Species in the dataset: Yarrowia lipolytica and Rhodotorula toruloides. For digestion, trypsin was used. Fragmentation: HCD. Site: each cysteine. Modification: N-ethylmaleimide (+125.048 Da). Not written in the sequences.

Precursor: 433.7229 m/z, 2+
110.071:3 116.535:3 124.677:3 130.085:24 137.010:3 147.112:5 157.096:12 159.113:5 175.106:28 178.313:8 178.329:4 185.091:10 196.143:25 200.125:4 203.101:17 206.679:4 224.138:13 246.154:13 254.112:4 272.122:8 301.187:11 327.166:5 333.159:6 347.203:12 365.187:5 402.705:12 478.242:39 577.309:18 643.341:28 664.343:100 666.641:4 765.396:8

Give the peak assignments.
m/z 246.15: y2
m/z 347.20: y3
m/z 478.24: y4
m/z 577.31: y5
m/z 664.34: y6
m/z 765.40: y7
m/z 203.10: b2
m/z 185.09: b2-H2O
m/z 272.12: b3-H2O
m/z 175.11: a2

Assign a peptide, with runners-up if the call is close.
TTSVMTAR
ID confidence: confident, 99%

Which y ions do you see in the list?
y2, y3, y4, y5, y6 and y7.

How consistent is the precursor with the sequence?
From the calculated m/z, 433.7237, an error of -1.7 ppm follows.

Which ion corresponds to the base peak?
m/z 664.343 is due to y6, that is, the last 6 residues (SVMTAR), charge 1+.